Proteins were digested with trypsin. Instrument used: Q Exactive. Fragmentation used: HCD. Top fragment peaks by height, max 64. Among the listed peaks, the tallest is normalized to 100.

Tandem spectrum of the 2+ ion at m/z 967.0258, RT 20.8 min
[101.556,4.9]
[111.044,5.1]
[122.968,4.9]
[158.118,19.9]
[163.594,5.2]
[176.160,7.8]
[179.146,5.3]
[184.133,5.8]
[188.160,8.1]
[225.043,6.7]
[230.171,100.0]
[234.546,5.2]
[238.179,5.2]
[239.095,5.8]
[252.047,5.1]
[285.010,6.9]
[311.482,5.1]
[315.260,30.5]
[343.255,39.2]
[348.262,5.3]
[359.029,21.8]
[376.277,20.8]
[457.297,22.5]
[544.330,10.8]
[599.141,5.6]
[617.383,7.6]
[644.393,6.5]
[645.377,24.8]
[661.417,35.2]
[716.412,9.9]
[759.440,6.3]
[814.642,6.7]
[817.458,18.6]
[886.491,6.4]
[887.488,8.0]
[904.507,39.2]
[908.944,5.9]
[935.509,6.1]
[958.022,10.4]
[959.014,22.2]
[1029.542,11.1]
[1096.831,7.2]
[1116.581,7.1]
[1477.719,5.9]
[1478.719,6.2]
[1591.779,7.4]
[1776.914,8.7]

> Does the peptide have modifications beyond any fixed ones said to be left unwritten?
Yes. Modification list: a TMT 6/10/11-plex tag on the N-terminus and a TMT 6/10/11-plex tag on K13.

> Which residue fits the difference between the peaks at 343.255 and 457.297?
Observed difference: 114.042. Matching residue: asparagine (N). Residue mass: 114.043.

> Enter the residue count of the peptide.
It contains 13 residues.

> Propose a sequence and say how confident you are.
(+229.16)-INSTATPDQDREK(+229.16) [99%]

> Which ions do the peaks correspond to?
230.171 intact tag, 315.260 a1+, 343.255 b1+, 376.277 y1+, 457.297 b2+, 544.330 b3+, 617.383 a4+, 644.393 y3-NH3+, 645.377 b4+, 661.417 y3+, 716.412 b5+, 817.458 b6+, 886.491 y5-H2O+, 887.488 y5-NH3+, 904.507 y5+, 958.022 p-H2O++, 1029.542 b8+, 1116.581 y7+

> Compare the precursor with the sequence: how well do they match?
The expected m/z is 967.0232, making the error +2.7 ppm.

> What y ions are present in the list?
y1, y3, y5 and y7.

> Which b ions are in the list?
b1, b2, b3, b4, b5, b6 and b8.

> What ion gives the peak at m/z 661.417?
The ion y3+ gives the peak at m/z 661.417; it corresponds to the last 3 residues (REK), charge 1+.